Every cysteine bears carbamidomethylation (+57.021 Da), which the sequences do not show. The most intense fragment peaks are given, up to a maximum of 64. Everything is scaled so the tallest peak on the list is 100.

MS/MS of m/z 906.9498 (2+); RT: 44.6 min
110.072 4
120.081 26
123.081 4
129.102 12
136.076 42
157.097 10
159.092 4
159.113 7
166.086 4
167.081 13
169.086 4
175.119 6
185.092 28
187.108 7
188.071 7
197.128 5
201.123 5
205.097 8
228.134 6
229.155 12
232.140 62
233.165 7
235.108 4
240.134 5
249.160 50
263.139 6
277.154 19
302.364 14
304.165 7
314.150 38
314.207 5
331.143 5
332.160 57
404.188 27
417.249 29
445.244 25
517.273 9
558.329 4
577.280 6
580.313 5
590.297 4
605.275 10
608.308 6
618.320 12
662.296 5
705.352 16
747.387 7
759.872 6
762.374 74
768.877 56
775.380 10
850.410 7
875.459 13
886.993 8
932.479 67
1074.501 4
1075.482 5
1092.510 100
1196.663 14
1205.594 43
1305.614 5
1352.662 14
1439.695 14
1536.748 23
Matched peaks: 1092.510 = y11, 762.374 = y8, 932.479 = y10, 232.140 = y2, 332.160 = int. PSF, 768.877 = y15^2, 249.160 = a2, 1205.594 = y12, 136.076 = Y immonium, 314.150 = int. PSF-H2O, 185.092 = int. PS, 404.188 = y4, 120.081 = F immonium, 445.244 = int. PSFI, 1536.748 = y15, 277.154 = b2, 705.352 = y7, 1439.695 = y14, 1352.662 = y13, 875.459 = y9, 167.081 = int. PS-H2O, 618.320 = y6, 605.275 = int. PSFIC, 157.097 = int. PS-CO, 517.273 = y5, 850.410 = y16^2, 228.134 = int. GLG, 608.308 = b5, 759.872 = y15-H2O^2, 175.119 = y1, 662.296 = int. PSFICG, 331.143 = int. ICG, 580.313 = a5, 1075.482 = y11-NH3, 1074.501 = y11-H2O, 590.297 = b5-H2O, 235.108 = int. SF
Best match: LYPSFICGLGSTIGDGR
Certainty: 99%
PTMs: only the fixed ones; Theoretical neutral mass: 1811.8876 Da; Precursor error: -1.4 ppm; Bonds covered: 15 of 16; Measured neutral mass: 1811.885 Da; Residues whose order the peaks leave open: G14-D15

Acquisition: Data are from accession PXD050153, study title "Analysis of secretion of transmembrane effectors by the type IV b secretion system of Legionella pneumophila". The sample was prepared from Legionella pneumophila. The study asks how transmembrane-domain effectors of Legionella pneumophila are secreted by the type IVb (Dot/Icm) secretion system. Bacterial crude membranes were separated on a sucrose density gradient into 12 fractions, and fractions were analysed by in-gel digestion and LC-MS/MS to profile effector localisation. Some inner membrane samples were urea-extracted before analysis. Proteins were subjected to digestion with trypsin. Measured on Q Exactive (HCD).